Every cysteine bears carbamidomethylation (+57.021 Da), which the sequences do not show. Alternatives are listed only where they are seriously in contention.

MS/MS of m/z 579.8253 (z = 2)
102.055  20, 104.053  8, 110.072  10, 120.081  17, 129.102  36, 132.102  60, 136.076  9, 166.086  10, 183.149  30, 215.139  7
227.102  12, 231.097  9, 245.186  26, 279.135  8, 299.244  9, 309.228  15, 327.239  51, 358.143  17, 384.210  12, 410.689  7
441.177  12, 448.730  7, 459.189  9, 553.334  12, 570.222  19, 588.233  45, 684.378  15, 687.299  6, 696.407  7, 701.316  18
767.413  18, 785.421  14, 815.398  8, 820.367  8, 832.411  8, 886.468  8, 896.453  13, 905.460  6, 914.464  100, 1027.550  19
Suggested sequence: KVVPEMTEIL
Certainty: 99%
Calculated mass: 1157.6366 Da; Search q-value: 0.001; From protein: Electron transfer flavoprotein subunit alpha, mitochondrial (ETFA, P13804); Organism: Homo sapiens; Residues whose order the peaks leave open: K1-V3, P4-E5
Peak assignments: 132.102 -> y1 | 245.186 -> y2 | 832.411 -> y7 | 327.239 -> b3 | 553.334 -> b5 | 684.378 -> b6 | 785.421 -> b7 | 914.464 -> b8 | 1027.550 -> b9 | 309.228 -> b3-H2O | 767.413 -> b7-H2O | 384.210 -> b7-H2O^2 | 896.453 -> b8-H2O | 448.730 -> b8-H2O^2 | 299.244 -> a3 | 886.468 -> a8 | 227.102 -> int(PE) | 231.097 -> int(TE) | 358.143 -> int(PEM) | 459.189 -> int(PEMT) | 588.233 -> int(PEMTE) | 701.316 -> int(PEMTEI) | 102.055 -> imm. E | 104.053 -> imm. M

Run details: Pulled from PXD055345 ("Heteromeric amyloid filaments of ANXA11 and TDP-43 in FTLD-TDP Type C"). Biological source: Homo sapiens. Sarkosyl-insoluble filaments, HFIP disassembly, urea, reduction/alkylation, chymotrypsin digestion, STAGE-tip fractionation (5-60% MeCN), nanoLC C18, Q Exactive Plus, DDA top15. Sample conditions: material: prefrontal cortex, sarkosyl-insoluble filament extract; clinical group: FTLD-TDP type C; extract: sarkosyl-insoluble, chymotrypsin digest; fraction: 3. Protease used: chymotrypsin. The spectra come from Q Exactive Plus, and fragmentation was by HCD.